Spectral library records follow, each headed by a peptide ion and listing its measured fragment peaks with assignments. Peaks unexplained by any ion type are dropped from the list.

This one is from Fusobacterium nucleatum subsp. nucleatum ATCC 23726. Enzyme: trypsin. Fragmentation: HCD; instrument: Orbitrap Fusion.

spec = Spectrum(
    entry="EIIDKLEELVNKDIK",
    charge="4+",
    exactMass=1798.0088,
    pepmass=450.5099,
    peaks=[(147.113, 57, "y1+"), (215.140, 60, "a2+"), (225.124, 10, "b2-H2O+"), (242.187, 13, "y2-H2O+"), (260.198, 100, "y2+"), (357.214, 21, "y3-H2O+"), (358.175, 25, "int NKD"), (372.176, 17, "int LEE"), (375.226, 15, "y3+"), (457.242, 19, "int VNKD"), (471.256, 16, "int NKDI"), (486.258, 10, "int DKLE"), (503.318, 10, "y4+"), (535.294, 13, "y9-H2O++"), (544.308, 7, "y9++"), (599.343, 7, "b5+"), (600.344, 9, "y5-NH3+"), (617.360, 48, "y5+"), (712.426, 12, "b6+"), (716.423, 26, "y6+"), (722.394, 14, "y12++"), (841.474, 7, "b7+"), (958.546, 11, "y8+"), (1087.600, 11, "y9+"), (1200.670, 8, "y10+")]
)
Reliability: near certain

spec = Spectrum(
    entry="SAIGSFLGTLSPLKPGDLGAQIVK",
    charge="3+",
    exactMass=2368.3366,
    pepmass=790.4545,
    peaks=[(159.076, 20, "b2+"), (171.113, 6, "int IG"), (183.149, 5, "int PL-CO"), (211.144, 8, "int PL"), (246.181, 15, "y2+"), (254.150, 10, "b3-H2O+"), (258.145, 6, "int IGS"), (272.161, 14, "b3+"), (274.119, 13, "int GSF-H2O"), (292.130, 9, "int GSF"), (298.177, 6, "int LSP"), (329.183, 5, "b4+"), (339.240, 28, "int PLK"), (359.270, 6, "y3+"), (370.210, 6, "int LGAQ"), (398.206, 6, "b5-H2O+"), (405.213, 9, "int IGSF"), (426.273, 7, "int SPLK"), (487.320, 5, "y4+"), (499.286, 5, "y10++"), (545.275, 16, "b6-H2O+"), (615.382, 8, "y6+"), (658.359, 14, "b7-H2O+"), (668.401, 13, "y13++"), (711.923, 13, "y14++"), (728.466, 21, "y7+"), (818.988, 6, "y16++"), (847.498, 31, "y17++"), (900.516, 6, "y9+"), (904.040, 17, "y18++"), (997.571, 100, "y10+"), (1021.091, 7, "y20++"), (1040.586, 5, "y21-H2O++"), (1049.596, 27, "y21++"), (1125.665, 13, "y11+"), (1335.794, 43, "y13+"), (1422.835, 18, "y14+")]
)
Reliability: near certain

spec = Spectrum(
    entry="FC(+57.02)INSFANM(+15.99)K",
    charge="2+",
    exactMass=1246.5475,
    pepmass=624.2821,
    peaks=[(120.081, 100, "Imm-F"), (129.102, 12, "y1-H2O+"), (130.087, 5, "y1-NH3+"), (133.043, 10, "Imm-C(cam)"), (147.113, 8, "y1+"), (230.150, 6, "y2-CH4SO+"), (280.112, 26, "a2+"), (294.148, 17, "y2+"), (308.107, 88, "b2+"), (315.163, 5, "int INS"), (344.192, 17, "y3-CH4SO+"), (349.151, 7, "int NSF"), (388.164, 6, "int C(+57.02)IN"), (391.165, 10, "y3-NH3+"), (408.191, 23, "y3+"), (415.227, 16, "y4-CH4SO+"), (420.187, 7, "int NSFA"), (421.186, 8, "b3+"), (462.211, 6, "y4-NH3+"), (479.227, 24, "y4+"), (562.295, 14, "y5-CH4SO+"), (626.294, 13, "y5+"), (649.326, 21, "y6-CH4SO+"), (713.322, 19, "y6+"), (763.367, 45, "y7-CH4SO+"), (810.340, 12, "y7-NH3+"), (827.364, 34, "y7+"), (923.427, 6, "y8-NH3+"), (940.444, 24, "y8+"), (1036.483, 6, "y9-CH4SO+"), (1037.453, 4, "b9-CH4SO+")]
)
Reliability: near certain

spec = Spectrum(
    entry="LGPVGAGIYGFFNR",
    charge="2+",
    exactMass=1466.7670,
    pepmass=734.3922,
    peaks=[(136.075, 38, "Imm-Y"), (175.121, 21, "y1+"), (268.169, 21, "b3+"), (640.320, 33, "y5+"), (803.387, 65, "y6+"), (916.484, 20, "y7+"), (973.504, 70, "y8+"), (1101.546, 100, "y10+"), (1200.603, 21, "y11+")]
)
Reliability: near certain

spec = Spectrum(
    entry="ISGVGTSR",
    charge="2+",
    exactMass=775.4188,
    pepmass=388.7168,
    peaks=[(86.096, 100, "Imm-L/I"), (158.092, 6, "y1-NH3+"), (173.129, 27, "a2+"), (175.119, 16, "y1+"), (183.113, 6, "b2-H2O+"), (201.124, 11, "b2+"), (240.135, 12, "b3-H2O+"), (245.125, 13, "y2-NH3+"), (258.146, 3, "b3+"), (262.150, 3, "y2+"), (346.175, 4, "y3-NH3+"), (402.208, 5, "y4-H2O+"), (403.196, 12, "y4-NH3+"), (420.222, 39, "y4+"), (519.291, 8, "y5+"), (559.287, 6, "y6-NH3+"), (576.311, 50, "y6+"), (645.334, 11, "y7-H2O+"), (663.344, 96, "y7+")]
)
Reliability: near certain